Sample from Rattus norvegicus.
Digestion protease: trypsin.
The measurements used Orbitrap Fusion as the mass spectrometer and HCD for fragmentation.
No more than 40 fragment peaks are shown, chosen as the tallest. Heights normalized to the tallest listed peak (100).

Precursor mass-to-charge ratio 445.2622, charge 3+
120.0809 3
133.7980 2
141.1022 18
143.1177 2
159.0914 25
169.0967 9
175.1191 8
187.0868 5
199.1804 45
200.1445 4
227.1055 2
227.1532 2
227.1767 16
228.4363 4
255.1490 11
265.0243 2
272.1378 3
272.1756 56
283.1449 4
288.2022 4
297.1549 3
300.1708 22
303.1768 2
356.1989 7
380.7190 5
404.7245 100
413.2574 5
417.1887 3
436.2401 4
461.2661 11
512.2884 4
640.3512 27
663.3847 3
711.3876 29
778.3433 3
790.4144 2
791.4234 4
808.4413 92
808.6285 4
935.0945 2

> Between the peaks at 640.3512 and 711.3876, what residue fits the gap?
The separation is 71.0364, consistent with alanine (A) at residue mass 71.0371.

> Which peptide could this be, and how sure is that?
1. ILWIPAGASHLR, probability 0.99

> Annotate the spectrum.
175.1191 → y1 +R
288.2022 → y2 +L
512.2884 → y4 +SH
640.3512 → y6 +GA
711.3876 → y7 +A
356.1989 → y7++
808.4413 → y8 +P
404.7245 → y8++
461.2661 → y9++ +I
227.1767 → b2 +IL
413.2574 → b3 +W
791.4234 → y8-NH3
199.1804 → a2
141.1022 → internal PA-CO
169.0967 → internal PA
272.1756 → internal LW-CO
297.1549 → internal PAGA
300.1708 → internal LW
159.0914 → imm. W